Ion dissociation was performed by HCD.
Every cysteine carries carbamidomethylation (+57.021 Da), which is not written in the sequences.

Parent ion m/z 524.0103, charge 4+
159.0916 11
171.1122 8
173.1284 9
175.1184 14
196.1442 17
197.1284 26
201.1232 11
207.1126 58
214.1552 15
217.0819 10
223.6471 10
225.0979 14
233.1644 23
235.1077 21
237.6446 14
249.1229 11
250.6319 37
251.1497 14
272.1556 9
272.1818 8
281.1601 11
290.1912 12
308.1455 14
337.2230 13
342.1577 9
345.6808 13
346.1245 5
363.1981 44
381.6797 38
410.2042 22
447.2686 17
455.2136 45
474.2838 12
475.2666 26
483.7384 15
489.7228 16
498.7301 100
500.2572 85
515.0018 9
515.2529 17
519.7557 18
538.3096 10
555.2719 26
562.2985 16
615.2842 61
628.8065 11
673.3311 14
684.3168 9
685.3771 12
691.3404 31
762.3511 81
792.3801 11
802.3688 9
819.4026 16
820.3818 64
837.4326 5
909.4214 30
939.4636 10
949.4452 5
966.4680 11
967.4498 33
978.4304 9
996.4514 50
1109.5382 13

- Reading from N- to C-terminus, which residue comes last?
  R, arginine.

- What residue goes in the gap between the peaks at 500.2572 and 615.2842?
  A gap of 115.0270 fits aspartate (D), residue mass 115.0269.

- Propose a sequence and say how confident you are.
  QILHSEEFLSFFDHSTR (prob. 99%)

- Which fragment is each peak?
  175.1184 [y1], 363.1981 [y3], 500.2572 [y4], 250.6319 [y4^2], 615.2842 [y5], 308.1455 [y5^2], 762.3511 [y6], 381.6797 [y6^2], 909.4214 [y7], 455.2136 [y7^2], 996.4514 [y8], 498.7301 [y8^2], 1109.5382 [y9], 555.2719 [y9^2], 628.8065 [y10^2], 489.7228 [y8-18^2], 684.3168 [y11-18^2], 337.2230 [b3-18], 474.2838 [b4-18], 475.2666 [b4-17], 237.6446 [b4-18^2], 562.2985 [b5-17], 281.1601 [b5-18^2], 691.3404 [b6-17], 345.6808 [b6-18^2], 819.4026 [b7-18], 820.3818 [b7-17], 410.2042 [b7-18^2], 966.4680 [b8-18], 967.4498 [b8-17], 483.7384 [b8-18^2], 214.1552 [a2], 519.7557 [precursor-17^4], 173.1284 [internal-LS-28], 201.1232 [internal-LS], 207.1126 [internal-SF-28], 217.0819 [internal-SE], 225.0979 [internal-HS], 235.1077 [internal-SF], 251.1497 [internal-LH], 346.1245 [internal-SEE]

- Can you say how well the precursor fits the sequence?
  The calculated m/z equals 524.0076; accordingly, the error equals +5.1 ppm.

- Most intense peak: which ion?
  Identity of m/z 498.7301: y8^2 - the last 8 residues (SFFDHSTR), charge 2+.

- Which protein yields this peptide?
  Cytoplasmic dynein 1 intermediate chain 2 (DYNC1I2, Q13409), residues 215 to 231.

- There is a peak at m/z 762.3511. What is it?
  m/z 762.3511 is y6: the last 6 residues (FDHSTR), charge 1+.